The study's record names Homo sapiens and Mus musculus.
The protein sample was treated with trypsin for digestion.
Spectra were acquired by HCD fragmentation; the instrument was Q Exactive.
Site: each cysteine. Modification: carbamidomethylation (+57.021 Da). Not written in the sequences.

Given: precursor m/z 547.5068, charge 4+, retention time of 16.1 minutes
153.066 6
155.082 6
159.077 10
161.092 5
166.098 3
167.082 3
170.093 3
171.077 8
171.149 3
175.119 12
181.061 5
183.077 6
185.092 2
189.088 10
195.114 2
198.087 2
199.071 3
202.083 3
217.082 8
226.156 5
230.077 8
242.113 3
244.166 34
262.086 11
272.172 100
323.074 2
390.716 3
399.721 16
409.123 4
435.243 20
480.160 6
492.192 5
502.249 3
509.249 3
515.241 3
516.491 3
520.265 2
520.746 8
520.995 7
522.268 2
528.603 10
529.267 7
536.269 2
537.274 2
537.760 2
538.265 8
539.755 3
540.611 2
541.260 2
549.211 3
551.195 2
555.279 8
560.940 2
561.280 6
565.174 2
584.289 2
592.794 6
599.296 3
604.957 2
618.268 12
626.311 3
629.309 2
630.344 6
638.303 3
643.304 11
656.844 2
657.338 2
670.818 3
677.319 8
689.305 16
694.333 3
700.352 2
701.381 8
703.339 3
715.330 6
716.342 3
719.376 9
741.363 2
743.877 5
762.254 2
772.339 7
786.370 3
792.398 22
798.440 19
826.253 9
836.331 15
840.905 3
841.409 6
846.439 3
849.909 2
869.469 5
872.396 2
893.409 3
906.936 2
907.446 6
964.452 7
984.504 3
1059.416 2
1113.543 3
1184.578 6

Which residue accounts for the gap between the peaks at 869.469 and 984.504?
The spacing of 115.035 matches aspartate (D), whose residue mass is 115.027.

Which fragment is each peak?
244.166: y2
792.398: y15++
435.243: y8++
798.440: y7
399.721: y7++
643.304: y18+++
528.603: y15+++
159.077: b2
555.279: PAKEE internal
701.381: y6
964.452: y18++
1184.578: y11
630.344: y5
841.409: y16-NH3++
592.794: y11++
869.469: y8
226.156: y2-H2O
743.877: y14++
840.905: y16-H2O++
502.249: y4
984.504: y9
242.113: b3-H2O
390.716: y7-H2O++
1113.543: y10
700.352: y13++
656.844: y12++
906.936: y17++
849.909: y16++
604.957: y17+++
584.289: y11-NH3++

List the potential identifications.
ASTDNS(+27.99)PSSKAEDAPAKEEPK
Confidence in the match: 90%